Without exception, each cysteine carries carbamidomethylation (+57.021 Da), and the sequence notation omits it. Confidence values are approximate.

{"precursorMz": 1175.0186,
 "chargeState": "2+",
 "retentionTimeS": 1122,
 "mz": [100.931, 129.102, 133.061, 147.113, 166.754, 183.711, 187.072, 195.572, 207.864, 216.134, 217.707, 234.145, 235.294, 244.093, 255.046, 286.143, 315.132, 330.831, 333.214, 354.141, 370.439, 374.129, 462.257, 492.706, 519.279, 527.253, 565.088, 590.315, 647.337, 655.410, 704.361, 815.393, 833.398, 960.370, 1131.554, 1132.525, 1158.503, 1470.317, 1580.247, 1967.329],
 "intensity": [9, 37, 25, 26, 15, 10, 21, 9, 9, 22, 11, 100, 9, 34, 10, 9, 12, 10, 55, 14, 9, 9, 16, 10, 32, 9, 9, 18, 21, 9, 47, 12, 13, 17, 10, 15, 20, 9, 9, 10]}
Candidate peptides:
#1 DQGDGEDSRSPEAATEGGAGEVSK (90%)
Formula: C91H145N29O44
Error: +9.6 ppm
Explained intensity: 66%
Cleavages seen: 11 of 23
Protein match: Rho GTPase-activating protein 30 (ARHGAP30, Q7Z6I6)
Protein positions: 813-836
Protein's organism: Homo sapiens
Neutral mass: 2348.023 Da
Stretches of unproven order: D1-Q2, G3-R9, S10-T15
Labelled peaks:
ion	m/z
y1	147.113
y2	234.145
y3	333.214
y4	462.257
y5	519.279
y6	590.315
y7	647.337
y8	704.361
y9	833.398
b2	244.093
b9	960.370
y1-H2O	129.102
y2-H2O	216.134
y9-H2O	815.393
GE internal	187.072
GEV internal	286.143
EGGA internal	315.132

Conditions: The sample comes from Homo sapiens. Conditions of this sample: clinical group: histologically normal; time: adult; material: CD4+ T cells; extract: basic reversed-phase peptide fractionation; method: basic reversed-phase fractionation, LTQ Orbitrap Velos; fraction: 13. The proteins underwent trypsin digestion. The experiment used HCD for fragmentation.